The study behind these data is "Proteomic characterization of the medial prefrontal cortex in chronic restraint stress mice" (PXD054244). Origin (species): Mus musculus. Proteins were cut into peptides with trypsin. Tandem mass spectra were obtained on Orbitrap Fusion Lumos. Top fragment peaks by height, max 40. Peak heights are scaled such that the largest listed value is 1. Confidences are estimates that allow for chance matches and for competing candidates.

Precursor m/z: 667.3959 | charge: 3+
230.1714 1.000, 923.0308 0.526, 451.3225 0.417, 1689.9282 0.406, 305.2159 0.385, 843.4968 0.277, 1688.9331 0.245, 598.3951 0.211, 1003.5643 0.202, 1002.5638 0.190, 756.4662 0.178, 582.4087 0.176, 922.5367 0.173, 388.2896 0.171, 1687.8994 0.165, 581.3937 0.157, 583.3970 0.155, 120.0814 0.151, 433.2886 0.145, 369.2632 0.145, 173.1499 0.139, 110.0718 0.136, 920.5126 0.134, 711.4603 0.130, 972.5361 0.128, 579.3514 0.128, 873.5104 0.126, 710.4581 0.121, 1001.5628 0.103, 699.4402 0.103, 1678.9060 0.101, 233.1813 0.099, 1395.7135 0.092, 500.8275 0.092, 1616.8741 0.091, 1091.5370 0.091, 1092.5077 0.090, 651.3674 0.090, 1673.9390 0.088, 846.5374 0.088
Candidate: [TMTpro]-K[TMTpro]QYESGTFK[TMTpro]
Confidence in the match: 0.99
PTMs: a TMTpro tag on the N-terminus, a TMTpro tag on K1 and a TMTpro tag on K9; Elemental formula: C73[13C]21H149N15[15N]6O25; Precursor error: +4.9 ppm; Intensity explained: 31%; Taxon: Mus musculus; Precursor neutral mass: 1999.166 Da
Assignments:
451.3225: y1
598.3951: y2
699.4402: y3
756.4662: y4
843.4968: y5
972.5361: y6
369.2632: b1++
433.2886: b2++
579.3514: b4++
651.3674: b6++
120.0814: F immonium
305.2159: intact tag